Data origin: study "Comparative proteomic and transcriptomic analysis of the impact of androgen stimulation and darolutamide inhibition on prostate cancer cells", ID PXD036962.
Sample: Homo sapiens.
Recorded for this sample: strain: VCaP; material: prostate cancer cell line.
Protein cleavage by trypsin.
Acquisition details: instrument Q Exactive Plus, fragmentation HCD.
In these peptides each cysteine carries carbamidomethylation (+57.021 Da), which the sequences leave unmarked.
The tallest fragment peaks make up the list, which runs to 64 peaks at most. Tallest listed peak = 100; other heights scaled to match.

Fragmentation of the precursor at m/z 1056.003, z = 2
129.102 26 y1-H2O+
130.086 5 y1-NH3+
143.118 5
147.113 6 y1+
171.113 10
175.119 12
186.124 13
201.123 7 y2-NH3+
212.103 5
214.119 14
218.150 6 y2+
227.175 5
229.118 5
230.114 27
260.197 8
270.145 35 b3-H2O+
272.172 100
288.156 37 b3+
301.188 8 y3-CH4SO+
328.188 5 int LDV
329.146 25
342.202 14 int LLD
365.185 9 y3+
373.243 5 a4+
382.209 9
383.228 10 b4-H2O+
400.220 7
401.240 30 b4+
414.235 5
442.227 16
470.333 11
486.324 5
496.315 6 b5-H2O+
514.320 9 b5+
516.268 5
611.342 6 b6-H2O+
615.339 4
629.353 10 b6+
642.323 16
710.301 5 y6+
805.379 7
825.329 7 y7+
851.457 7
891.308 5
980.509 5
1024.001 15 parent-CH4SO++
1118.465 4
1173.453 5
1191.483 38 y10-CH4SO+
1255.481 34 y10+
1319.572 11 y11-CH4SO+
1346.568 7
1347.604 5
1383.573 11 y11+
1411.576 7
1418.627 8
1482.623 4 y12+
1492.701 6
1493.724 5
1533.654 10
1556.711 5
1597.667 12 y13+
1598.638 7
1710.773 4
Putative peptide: SSILLDVKPW(+31.99)DDETDM(+15.99)AK
ID confidence: 0.85
Formula: C90H143N21O35S
Calculated monoisotopic mass: 2109.9776 Da
Share of listed intensity explained: 48%
Backbone bonds with an ion: 11 of 17
Protein's organism: Homo sapiens
Neutral mass: 2109.991 Da
Stretches of unproven order: S1-I3, P9-D11, E13-D15